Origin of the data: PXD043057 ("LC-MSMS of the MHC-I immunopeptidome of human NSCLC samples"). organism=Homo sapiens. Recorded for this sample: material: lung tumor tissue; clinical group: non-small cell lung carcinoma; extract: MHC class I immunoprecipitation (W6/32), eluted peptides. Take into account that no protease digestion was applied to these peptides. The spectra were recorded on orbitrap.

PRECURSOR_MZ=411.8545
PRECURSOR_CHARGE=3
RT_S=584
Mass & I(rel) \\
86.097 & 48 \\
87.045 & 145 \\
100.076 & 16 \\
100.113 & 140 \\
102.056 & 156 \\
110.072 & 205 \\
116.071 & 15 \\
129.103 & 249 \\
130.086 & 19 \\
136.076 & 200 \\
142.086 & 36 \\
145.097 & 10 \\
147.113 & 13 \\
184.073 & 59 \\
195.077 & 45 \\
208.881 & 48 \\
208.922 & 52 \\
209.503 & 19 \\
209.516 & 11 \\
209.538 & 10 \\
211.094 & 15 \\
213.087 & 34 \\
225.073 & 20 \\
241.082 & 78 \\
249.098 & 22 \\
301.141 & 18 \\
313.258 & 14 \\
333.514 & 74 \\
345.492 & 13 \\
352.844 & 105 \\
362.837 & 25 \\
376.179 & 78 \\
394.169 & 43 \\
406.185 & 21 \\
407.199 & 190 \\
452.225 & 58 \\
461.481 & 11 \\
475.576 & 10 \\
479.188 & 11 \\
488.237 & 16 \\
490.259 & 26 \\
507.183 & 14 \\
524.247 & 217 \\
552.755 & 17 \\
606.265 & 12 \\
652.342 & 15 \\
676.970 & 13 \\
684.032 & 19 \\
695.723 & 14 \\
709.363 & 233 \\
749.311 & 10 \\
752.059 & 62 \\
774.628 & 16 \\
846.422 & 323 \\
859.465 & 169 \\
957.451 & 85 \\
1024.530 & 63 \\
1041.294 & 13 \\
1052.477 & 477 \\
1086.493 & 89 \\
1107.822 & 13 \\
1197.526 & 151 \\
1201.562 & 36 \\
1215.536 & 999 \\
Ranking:
- EEEHGKGREY | 0.99
Formula: C51H76N16O20
Monoisotopic mass: 1232.5422 Da
Mass error: -0.4 ppm
Share of listed intensity explained: 40%
Cleavages seen: 7 of 9
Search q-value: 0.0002
From protein: Chromodomain-helicase-DNA-binding protein 1 (CHD1, O14646)
Residues whose order the peaks leave open: G7-E9
What each peak is:
mz,ion
524.247,y4+
652.342,y5+
709.363,y6+
846.422,y7+
488.237,y8++
552.755,y9++
1052.477,b9+
957.451,y8-H2O+
1086.493,y9-H2O+
241.082,b2-H2O+
507.183,b4-H2O+
102.056,a1+
452.225,internal-EHGK
110.072,immonium H
136.076,immonium Y